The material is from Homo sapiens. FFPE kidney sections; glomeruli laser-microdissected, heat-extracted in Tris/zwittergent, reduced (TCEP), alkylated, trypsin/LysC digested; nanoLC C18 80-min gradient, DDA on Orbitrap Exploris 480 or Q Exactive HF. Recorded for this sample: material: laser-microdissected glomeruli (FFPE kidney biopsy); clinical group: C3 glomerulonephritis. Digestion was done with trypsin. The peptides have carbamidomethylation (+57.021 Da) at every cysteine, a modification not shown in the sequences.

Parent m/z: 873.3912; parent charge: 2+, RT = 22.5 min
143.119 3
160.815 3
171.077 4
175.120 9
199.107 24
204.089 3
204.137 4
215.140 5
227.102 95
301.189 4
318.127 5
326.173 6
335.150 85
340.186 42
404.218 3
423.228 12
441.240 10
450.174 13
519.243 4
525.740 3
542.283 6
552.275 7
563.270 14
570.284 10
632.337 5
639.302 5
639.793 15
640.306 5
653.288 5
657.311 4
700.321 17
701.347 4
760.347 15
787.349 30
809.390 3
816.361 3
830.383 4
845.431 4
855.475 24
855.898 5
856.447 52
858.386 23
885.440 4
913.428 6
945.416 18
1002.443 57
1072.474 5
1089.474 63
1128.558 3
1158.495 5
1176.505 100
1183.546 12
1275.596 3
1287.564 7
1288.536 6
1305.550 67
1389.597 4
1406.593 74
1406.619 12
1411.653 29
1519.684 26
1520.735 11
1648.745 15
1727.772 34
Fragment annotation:
- y1 +R, 175.120
- y2 +C, 335.150
- y3 +D, 450.174
- y4 +I, 563.270
- y5 +H, 700.321
- y6 +S, 787.349
- y7 +A, 858.386
- y8 +S, 945.416
- y9 +G, 1002.443
- y10 +S, 1089.474
- y11 +S, 1176.505
- y12 +E, 1305.550
- y12++, 653.288
- y13 +T, 1406.593
- y14 +L, 1519.684
- y14++, 760.347
- y15 +E, 1648.745
- b2 +PE, 227.102
- b3 +L, 340.186
- b4 +T, 441.240
- b5 +E, 570.284
- b6 +S, 657.311
- b12, 1183.546
- b14 +ID, 1411.653
- y2-NH3, 318.127
- y11-H2O, 1158.495
- y12-NH3, 1288.536
- y13-NH3, 1389.597
- y15-NH3++, 816.361
- b4-H2O, 423.228
- b5-H2O, 552.275
- b6-H2O, 639.302
- b13-H2O++, 639.793
- a2, 199.107
- a5, 542.283
- int(LT), 215.140
Hits:
1. PELTESSGSASHIDCR (99%)
PTMs: only the fixed ones; Monoisotopic mass: 1744.7686 Da; Mass error: -0.4 ppm; Matched intensity: 80%; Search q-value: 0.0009; Measured neutral mass: 1744.768 Da; Peptide ends: one end was not made by the enzyme